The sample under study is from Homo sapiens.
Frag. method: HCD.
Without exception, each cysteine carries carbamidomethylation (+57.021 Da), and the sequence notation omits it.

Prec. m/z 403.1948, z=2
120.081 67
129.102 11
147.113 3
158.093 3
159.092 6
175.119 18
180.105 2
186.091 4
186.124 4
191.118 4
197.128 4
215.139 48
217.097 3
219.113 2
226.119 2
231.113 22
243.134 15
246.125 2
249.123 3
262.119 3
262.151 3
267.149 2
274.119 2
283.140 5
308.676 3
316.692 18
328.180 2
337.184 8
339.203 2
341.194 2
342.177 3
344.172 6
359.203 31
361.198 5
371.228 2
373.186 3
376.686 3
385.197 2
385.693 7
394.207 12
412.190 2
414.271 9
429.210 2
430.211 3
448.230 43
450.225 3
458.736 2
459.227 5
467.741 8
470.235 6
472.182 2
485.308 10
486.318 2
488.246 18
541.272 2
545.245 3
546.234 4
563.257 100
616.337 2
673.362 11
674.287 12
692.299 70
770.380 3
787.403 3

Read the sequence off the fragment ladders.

The precursor at m/z 403.1948 with charge 2+ has a neutral mass of 804.375 Da.

Take water plus a proton (19.018) as the start and read the y series from the C-terminus:
y1 175.119: +156.101 = R
y2 361.198: +186.079 = W
y3 448.230: +87.032 = S
y4 563.257: +115.027 = D
y5 692.299: +129.042 = E
Step from the last y ion to MH+: 113.08 = L/I

The matched peptide reads LEDSWR and has a calculated mass of 804.377 Da. The mass differences alone cannot distinguish L from I.

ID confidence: 99%
Matched peaks:
y1+ +R: 175.12
y2+ +W: 361.20
y3+ +S: 448.23
y4+ +D: 563.26
y5+ +E: 692.30
b2+ +LE: 243.13
y1-NH3+: 158.09
y2-NH3+: 344.17
y4-H2O+: 545.25
y4-NH3+: 546.23
y5-H2O+: 674.29
a2+: 215.14
internal-SW-CO: 246.13
internal-SW: 274.12
imm(W): 159.09